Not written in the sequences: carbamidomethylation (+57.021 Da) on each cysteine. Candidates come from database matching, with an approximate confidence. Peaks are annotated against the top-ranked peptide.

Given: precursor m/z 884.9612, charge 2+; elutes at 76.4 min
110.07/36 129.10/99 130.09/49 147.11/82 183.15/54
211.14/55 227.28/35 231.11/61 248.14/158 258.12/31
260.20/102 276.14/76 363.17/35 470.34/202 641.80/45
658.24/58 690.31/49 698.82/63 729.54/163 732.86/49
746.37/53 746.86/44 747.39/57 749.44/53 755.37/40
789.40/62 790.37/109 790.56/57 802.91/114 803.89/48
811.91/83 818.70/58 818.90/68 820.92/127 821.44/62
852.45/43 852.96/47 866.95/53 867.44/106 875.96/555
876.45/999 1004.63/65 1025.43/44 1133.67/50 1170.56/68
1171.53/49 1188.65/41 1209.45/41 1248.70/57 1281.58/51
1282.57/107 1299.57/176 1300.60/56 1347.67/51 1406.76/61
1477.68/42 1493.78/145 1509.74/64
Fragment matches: 129.10 -> y1-H2O | 130.09 -> y1-NH3 | 147.11 -> y1 | 183.15 -> int. PI-CO | 211.14 -> int. PI | 248.14 -> a2 | 258.12 -> b2-H2O | 260.20 -> y2 | 276.14 -> b2 | 363.17 -> b3 | 470.34 -> y4 | 641.80 -> b12-NH3++ | 690.31 -> b13-NH3++ | 698.82 -> b13++ | 746.37 -> b14-H2O++ | 746.86 -> b14-NH3++ | 747.39 -> y14++ | 749.44 -> y6 | 755.37 -> b14++ | 802.91 -> b15-H2O++ | 811.91 -> b15++ | 820.92 -> y15++ | 875.96 -> precursor-H2O++ | 876.45 -> precursor-NH3++ | 1004.63 -> y9 | 1133.67 -> y10 | 1248.70 -> y11 | 1281.58 -> b12-H2O | 1282.57 -> b12-NH3 | 1299.57 -> b12 | 1406.76 -> y13 | 1493.78 -> y14 | 1509.74 -> b14
Leading candidate: QFSSADEAALKEPIIK + a sodium ion in place of a proton (+21.982 Da) (site open)
Probability: 90%
Protein match: Methylcrotonoyl-CoA carboxylase beta chain, mitochondrial (MCCC2, Q9HCC0); Protein positions: 496-511; Neutral mass: 1767.908 Da

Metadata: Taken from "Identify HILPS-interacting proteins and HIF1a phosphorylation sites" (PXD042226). Organism of origin: Homo sapiens. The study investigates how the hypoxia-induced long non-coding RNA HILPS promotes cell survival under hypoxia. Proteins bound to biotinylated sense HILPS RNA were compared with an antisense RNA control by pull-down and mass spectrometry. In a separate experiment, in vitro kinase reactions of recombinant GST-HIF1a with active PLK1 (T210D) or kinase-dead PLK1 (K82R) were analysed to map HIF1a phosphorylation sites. Recorded for this sample: material: RNA pull-down eluate; treatment: bait: biotinylated antisense HILPS RNA (control). Digested with trypsin. Instrument and fragmentation method: Q Exactive, HCD.